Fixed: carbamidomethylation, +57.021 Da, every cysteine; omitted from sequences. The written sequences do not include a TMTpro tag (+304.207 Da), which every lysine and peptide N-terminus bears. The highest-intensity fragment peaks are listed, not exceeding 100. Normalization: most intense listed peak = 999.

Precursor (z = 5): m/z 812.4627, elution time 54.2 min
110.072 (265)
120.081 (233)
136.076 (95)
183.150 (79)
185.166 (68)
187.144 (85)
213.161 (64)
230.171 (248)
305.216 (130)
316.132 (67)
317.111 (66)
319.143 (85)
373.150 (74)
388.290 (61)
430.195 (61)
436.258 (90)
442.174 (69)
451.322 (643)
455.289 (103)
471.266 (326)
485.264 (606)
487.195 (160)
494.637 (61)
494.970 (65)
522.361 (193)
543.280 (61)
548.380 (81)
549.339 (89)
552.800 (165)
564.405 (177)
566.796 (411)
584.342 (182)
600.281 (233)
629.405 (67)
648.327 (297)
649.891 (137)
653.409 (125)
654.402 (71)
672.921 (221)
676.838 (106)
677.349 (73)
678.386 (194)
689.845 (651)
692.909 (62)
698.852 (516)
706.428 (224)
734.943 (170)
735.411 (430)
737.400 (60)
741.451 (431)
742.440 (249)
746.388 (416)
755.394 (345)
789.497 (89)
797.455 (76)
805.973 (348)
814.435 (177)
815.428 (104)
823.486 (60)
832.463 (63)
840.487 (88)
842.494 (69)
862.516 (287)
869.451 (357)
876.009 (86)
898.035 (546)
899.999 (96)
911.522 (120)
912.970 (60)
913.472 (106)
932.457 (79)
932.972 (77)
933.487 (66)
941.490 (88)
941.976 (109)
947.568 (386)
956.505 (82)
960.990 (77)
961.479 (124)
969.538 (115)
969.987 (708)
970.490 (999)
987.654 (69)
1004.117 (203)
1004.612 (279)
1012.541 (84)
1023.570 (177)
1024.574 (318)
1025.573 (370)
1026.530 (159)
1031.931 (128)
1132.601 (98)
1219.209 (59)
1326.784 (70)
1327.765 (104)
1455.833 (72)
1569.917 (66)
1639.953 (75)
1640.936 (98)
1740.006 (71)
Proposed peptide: MLEGPHYYTILDSGGIIVAIEHSNRPINVIK
Match confidence: fairly confident
Mods: only the fixed ones; Chemical formula: C172[13C]14H299N43[15N]4O51S; Calculated monoisotopic mass: 4057.2320 Da; Matched intensity: 61%; Cleavages seen: 24 of 30; From protein: Sortilin (Sort1, Q6PHU5); Location: 516-546; Organism: Mus musculus; Measured neutral mass: 4057.277 Da
Annotation: 110.072 is imm H, 136.076 is imm Y, 185.166 is int(IV-CO), 213.161 is int(IV), 305.216 is whole tag, 317.111 is int(DSGG), 436.258 is b1, 451.322 is y1, 485.264 is b6²⁺, 494.637 is y10³⁺, 494.970 is y10³⁺ isotope, 549.339 is b2, 564.405 is y2, 566.796 is b7²⁺, 629.405 is y8²⁺, 648.327 is b8²⁺, 672.921 is y9²⁺, 678.386 is b3, 689.845 is b9-H2O²⁺, 698.852 is b9²⁺, 735.411 is b4, 741.451 is y10²⁺, 746.388 is b10-H2O²⁺, 755.394 is b10²⁺, 797.455 is y11-NH3²⁺, 805.973 is y11²⁺, 832.463 is b5, 862.516 is y12²⁺, 869.451 is b12²⁺, 898.035 is y13²⁺, 912.970 is b13²⁺, 913.472 is b13²⁺ isotope, 947.568 is y14²⁺, 960.990 is b15-H2O²⁺, 969.987 is b15²⁺, 970.490 is b15²⁺ isotope, 987.654 is y6, 1004.117 is y15²⁺, 1004.612 is y15²⁺ isotope, 1026.530 is b16²⁺, 1132.601 is b18²⁺

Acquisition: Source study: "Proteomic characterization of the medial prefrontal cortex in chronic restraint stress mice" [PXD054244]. Organism: Mus musculus. Recorded for this sample: material: medial prefrontal cortex. Proteolytic enzyme: trypsin. Run on Orbitrap Fusion Lumos.